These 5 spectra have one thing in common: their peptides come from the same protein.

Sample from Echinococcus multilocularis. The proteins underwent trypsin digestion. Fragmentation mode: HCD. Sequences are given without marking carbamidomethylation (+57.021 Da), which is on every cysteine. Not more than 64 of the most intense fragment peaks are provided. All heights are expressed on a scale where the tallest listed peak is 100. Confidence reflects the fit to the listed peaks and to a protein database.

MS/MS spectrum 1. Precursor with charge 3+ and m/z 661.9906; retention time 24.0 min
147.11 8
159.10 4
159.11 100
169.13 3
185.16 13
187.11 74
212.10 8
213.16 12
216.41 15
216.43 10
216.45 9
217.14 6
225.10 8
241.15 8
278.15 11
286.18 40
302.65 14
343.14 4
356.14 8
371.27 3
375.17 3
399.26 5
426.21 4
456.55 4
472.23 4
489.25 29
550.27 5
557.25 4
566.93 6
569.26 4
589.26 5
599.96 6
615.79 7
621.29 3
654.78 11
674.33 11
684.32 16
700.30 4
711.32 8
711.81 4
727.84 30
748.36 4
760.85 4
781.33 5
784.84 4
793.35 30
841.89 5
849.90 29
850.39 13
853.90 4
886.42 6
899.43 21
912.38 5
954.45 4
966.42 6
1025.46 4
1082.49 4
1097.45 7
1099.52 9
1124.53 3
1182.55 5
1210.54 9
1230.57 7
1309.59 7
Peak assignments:
* 147.11 = y(1) +K
* 278.15 = y(2) +M
* 489.25 = y(4) +PN
* 674.33 = y(6) +GQ
* 886.42 = y(8) +PD
* 1099.52 = y(10) +GR
* 550.27 = y(10)^2
* 1230.57 = y(11) +M
* 615.79 = y(11)^2
* 727.84 = y(13)^2 +SH
* 793.35 = y(14)^2 +M
* 849.90 = y(15)^2 +L
* 566.93 = y(15)^3
* 899.43 = y(16)^2 +V
* 599.96 = y(16)^3
* 187.11 = b(2) +SV
* 286.18 = b(3) +V
* 399.26 = b(4) +L
* 684.32 = b(13)^2
* 748.36 = b(14)^2 +Q
* 853.90 = b(16)^2 +PN
* 375.17 = y(3)-NH3
* 472.23 = y(4)-NH3
* 1025.46 = y(9)-NH3
* 1082.49 = y(10)-NH3
* 784.84 = y(14)-NH3^2
* 159.11 = a(2)
* 371.27 = a(4)
* 185.16 = int VL-CO
* 212.10 = int PN
* 213.16 = int VL
* 225.10 = int SH
* 343.14 = int PNM
* 356.14 = int MSH
* 426.21 = int GRPD
Likeliest peptide: SVVLMSHMGRPDGQPNMK (secure)

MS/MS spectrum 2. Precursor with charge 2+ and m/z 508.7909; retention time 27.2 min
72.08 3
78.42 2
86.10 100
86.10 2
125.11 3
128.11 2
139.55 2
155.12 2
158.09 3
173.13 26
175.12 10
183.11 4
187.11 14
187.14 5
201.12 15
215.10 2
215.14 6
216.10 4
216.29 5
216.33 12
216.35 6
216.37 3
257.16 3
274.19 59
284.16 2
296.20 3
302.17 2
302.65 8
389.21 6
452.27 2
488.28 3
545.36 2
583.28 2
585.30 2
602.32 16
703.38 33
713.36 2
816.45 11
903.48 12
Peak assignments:
* 175.12 = y(1) +R
* 274.19 = y(2) +V
* 389.21 = y(3) +D
* 488.28 = y(4) +V
* 602.32 = y(5) +N
* 703.38 = y(6) +T
* 816.45 = y(7) +I
* 903.48 = y(8) +S
* 201.12 = b(2) +LS
* 158.09 = y(1)-NH3
* 257.16 = y(2)-NH3
* 585.30 = y(5)-NH3
* 183.11 = b(2)-H2O
* 296.20 = b(3)-H2O
* 173.13 = a(2)
* 187.11 = int VD-CO
* 187.14 = int IT-CO
* 215.10 = int VD
* 215.14 = int IT
* 216.10 = int TN
* 284.16 = int SIT-H2O
* 302.17 = int SIT
* 72.08 = immonium V
* 86.10 = immonium L/I
Likeliest peptide: LSITNVDVR (secure)

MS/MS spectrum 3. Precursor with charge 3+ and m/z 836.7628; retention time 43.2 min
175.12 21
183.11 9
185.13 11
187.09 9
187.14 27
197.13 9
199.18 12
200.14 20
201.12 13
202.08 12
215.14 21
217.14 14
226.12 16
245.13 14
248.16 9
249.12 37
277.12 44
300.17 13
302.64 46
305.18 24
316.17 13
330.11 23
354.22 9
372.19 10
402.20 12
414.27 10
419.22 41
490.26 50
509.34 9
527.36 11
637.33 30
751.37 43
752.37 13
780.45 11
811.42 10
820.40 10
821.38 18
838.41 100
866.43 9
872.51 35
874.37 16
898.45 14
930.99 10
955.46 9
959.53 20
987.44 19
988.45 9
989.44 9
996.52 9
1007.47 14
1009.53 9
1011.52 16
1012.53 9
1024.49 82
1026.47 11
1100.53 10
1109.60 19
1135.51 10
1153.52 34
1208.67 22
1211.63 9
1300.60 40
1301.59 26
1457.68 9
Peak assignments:
* 248.16 = y(2) +TK
* 305.18 = y(3) +G
* 419.22 = y(4) +N
* 490.26 = y(5) +A
* 637.33 = y(6) +F
* 751.37 = y(7) +N
* 838.41 = y(8) +S
* 1024.49 = y(9) +W
* 1153.52 = y(10) +E
* 1300.60 = y(11) +F
* 200.14 = b(2) +AK
* 414.27 = b(4) +TI
* 527.36 = b(5) +I
* 1109.60 = b(11)
* 1208.67 = b(12) +V
* 402.20 = y(4)-NH3
* 820.40 = y(8)-H2O
* 821.38 = y(8)-NH3
* 1007.47 = y(9)-NH3
* 1135.51 = y(10)-H2O
* 183.11 = b(2)-NH3
* 509.34 = b(5)-H2O
* 187.14 = int TI-CO
* 197.13 = int TI-H2O
* 202.08 = int SN
* 215.14 = int TI
* 226.12 = int GPA
* 249.12 = int FE-CO
* 277.12 = int FE
* 300.17 = int IW
Likeliest peptide: AKTIIWNGPAGVFEWSNFANGTK (secure)

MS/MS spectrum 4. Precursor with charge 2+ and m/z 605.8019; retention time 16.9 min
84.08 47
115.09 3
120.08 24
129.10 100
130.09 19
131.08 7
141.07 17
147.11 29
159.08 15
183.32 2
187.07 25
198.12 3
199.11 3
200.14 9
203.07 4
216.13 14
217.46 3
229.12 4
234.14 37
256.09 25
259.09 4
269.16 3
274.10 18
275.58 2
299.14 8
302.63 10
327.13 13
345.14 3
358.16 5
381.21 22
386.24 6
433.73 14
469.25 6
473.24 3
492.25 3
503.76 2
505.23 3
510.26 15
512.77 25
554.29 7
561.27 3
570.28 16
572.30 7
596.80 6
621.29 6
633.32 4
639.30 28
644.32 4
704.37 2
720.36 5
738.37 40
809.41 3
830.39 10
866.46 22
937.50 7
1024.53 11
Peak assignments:
* 147.11 = y(1) +K
* 234.14 = y(2) +S
* 381.21 = y(3) +F
* 510.26 = y(4) +E
* 639.30 = y(5) +E
* 738.37 = y(6) +V
* 866.46 = y(7) +K
* 433.73 = y(7)^2
* 937.50 = y(8) +A
* 469.25 = y(8)^2
* 1024.53 = y(9) +S
* 512.77 = y(9)^2
* 570.28 = y(10)^2 +D
* 187.07 = b(2) +AD
* 274.10 = b(3) +S
* 345.14 = b(4) +A
* 473.24 = b(5) +K
* 572.30 = b(6) +V
* 830.39 = b(8) +EE
* 129.10 = y(1)-H2O
* 130.09 = y(1)-NH3
* 216.13 = y(2)-H2O
* 492.25 = y(4)-H2O
* 621.29 = y(5)-H2O
* 720.36 = y(6)-H2O
* 503.76 = y(9)-H2O^2
* 561.27 = y(10)-H2O^2
* 256.09 = b(3)-H2O
* 327.13 = b(4)-H2O
* 554.29 = b(6)-H2O
* 159.08 = a(2)
* 596.80 = prec-H2O^2
* 200.14 = int AK
* 203.07 = int DS
* 229.12 = int VE
* 259.09 = int EE
* 358.16 = int VEE
* 386.24 = int SAKV
* 505.23 = int VEEF
* 84.08 = immonium K-NH3
* 120.08 = immonium F
Likeliest peptide: ADSAKVEEFSK (secure)

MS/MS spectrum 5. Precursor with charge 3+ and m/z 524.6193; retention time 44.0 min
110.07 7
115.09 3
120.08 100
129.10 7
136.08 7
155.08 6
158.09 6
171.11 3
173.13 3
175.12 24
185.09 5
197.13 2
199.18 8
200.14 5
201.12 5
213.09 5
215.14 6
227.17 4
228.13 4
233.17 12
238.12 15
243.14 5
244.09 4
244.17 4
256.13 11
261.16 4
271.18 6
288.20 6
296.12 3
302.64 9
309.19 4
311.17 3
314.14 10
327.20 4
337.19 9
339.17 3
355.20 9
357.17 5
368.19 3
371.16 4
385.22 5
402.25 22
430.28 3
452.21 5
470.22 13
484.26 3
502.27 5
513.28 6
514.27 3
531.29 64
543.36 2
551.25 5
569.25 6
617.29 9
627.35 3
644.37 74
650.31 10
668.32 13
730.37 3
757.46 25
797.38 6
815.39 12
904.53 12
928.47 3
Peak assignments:
* 175.12 = y(1) +R
* 288.20 = y(2) +L
* 402.25 = y(3) +N
* 531.29 = y(4) +E
* 644.37 = y(5) +L
* 757.46 = y(6) +L
* 904.53 = y(7) +F
* 213.09 = b(2) +DP
* 314.14 = b(3) +T
* 569.25 = b(6) +PGT
* 668.32 = b(7) +V
* 815.39 = b(8) +F
* 928.47 = b(9) +L
* 158.09 = y(1)-NH3
* 271.18 = y(2)-NH3
* 385.22 = y(3)-NH3
* 513.28 = y(4)-H2O
* 514.27 = y(4)-NH3
* 627.35 = y(5)-NH3
* 296.12 = b(3)-H2O
* 551.25 = b(6)-H2O
* 650.31 = b(7)-H2O
* 797.38 = b(8)-H2O
* 185.09 = a(2)
* 155.08 = int PG
* 173.13 = int TV-CO
* 199.18 = int LL-CO
* 200.14 = int NL-CO
* 201.12 = int TV
* 227.17 = int LL
* 228.13 = int NL
* 233.17 = int FL-CO
* 238.12 = int TPG-H2O
* 244.09 = int EN
* 256.13 = int TPG
* 261.16 = int FL
* 339.17 = int LEN-H2O
* 355.20 = int PGTV
* 357.17 = int LEN
* 502.27 = int PGTVF
* 120.08 = immonium F
Likeliest peptide: DPTPGTVFLLENLR (secure)

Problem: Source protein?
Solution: Phosphoglycerate kinase (EmuJ_001043100, A0A068YDR2).

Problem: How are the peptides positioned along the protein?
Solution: LSITNVDVR (6-14), SVVLMSHMGRPDGQPNMK (56-73), DPTPGTVFLLENLR (108-121), ADSAKVEEFSK (140-150), AKTIIWNGPAGVFEWSNFANGTK (329-351).

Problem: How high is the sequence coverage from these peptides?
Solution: The peptides include 75 of the 433 residues of the protein (17%).